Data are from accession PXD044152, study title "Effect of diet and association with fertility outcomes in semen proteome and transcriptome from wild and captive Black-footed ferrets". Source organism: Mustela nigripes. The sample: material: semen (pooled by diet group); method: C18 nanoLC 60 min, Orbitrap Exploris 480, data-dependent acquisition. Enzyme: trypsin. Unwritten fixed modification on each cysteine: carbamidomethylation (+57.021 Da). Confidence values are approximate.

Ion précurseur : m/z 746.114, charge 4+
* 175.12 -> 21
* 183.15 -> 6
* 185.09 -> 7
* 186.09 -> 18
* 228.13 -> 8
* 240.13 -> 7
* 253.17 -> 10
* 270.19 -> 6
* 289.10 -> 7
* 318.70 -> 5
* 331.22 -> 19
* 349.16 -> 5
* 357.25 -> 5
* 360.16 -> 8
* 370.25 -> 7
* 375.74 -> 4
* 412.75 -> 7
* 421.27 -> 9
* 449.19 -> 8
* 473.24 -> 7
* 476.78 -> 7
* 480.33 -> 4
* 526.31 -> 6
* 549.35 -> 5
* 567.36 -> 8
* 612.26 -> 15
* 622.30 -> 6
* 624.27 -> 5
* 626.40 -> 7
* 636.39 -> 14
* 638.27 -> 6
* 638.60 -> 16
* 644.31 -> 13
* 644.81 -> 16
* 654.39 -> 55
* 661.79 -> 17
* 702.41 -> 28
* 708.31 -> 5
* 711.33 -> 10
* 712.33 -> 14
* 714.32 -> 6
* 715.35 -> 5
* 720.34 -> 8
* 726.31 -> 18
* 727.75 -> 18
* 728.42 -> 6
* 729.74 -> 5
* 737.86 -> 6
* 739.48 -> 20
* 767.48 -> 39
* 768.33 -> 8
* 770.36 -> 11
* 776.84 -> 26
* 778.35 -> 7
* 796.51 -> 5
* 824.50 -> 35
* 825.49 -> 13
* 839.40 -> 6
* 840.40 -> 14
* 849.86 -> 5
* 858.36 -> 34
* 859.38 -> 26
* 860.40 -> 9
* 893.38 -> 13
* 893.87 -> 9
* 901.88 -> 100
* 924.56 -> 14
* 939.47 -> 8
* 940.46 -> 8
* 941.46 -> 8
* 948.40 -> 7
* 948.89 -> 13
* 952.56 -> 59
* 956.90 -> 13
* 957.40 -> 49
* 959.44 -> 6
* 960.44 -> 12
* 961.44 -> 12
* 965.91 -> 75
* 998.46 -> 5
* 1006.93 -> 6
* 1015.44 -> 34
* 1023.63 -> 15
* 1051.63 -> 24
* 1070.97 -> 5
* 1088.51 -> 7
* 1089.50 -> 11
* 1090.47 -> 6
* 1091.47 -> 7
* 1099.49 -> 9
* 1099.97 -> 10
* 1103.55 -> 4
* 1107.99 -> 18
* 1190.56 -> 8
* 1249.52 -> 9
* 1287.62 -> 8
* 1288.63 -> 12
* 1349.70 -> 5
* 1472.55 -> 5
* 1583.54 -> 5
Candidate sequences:
* IRPISSIGQVQSYTEHYCNNSTDRR, probability 0.99
Modifications: only the fixed ones
Elemental formula: C124H197N41O43S
Calculated monoisotopic mass: 2980.4210 Da
Intensity explained: 58%
Bond coverage: 15 of 24
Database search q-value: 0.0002
Precursor neutral mass: 2980.427 Da
Residues whose order the peaks leave open: I1-R2, P3-I4, H16-D23
Peak identities:
* 175.12 = y1+
* 186.09 = int. GQ
* 228.13 = int. QV
* 253.17 = b2-NH3+
* 270.19 = b2+
* 318.70 = b6-H2O++
* 331.22 = y2+
* 412.75 = b8++
* 476.78 = b9++
* 480.33 = b4+
* 526.31 = b10++
* 549.35 = b5-H2O+
* 567.36 = b5+
* 626.40 = a6+
* 636.39 = b6-H2O+
* 654.39 = b6+
* 661.79 = y10++
* 726.31 = y11++
* 767.48 = b7+
* 776.84 = y12++
* 796.51 = a8+
* 824.50 = b8+
* 849.86 = y13-NH3++
* 858.36 = y13++
* 901.88 = y14++
* 924.56 = a9+
* 952.56 = b9+
* 956.90 = y15-H2O++
* 957.40 = y15-NH3++
* 965.91 = y15++
* 1006.93 = y16-NH3++
* 1015.44 = y16++
* 1023.63 = a10+
* 1051.63 = b10+
* 1070.97 = y17-NH3++
* 1099.49 = y18-NH3++
* 1107.99 = y18++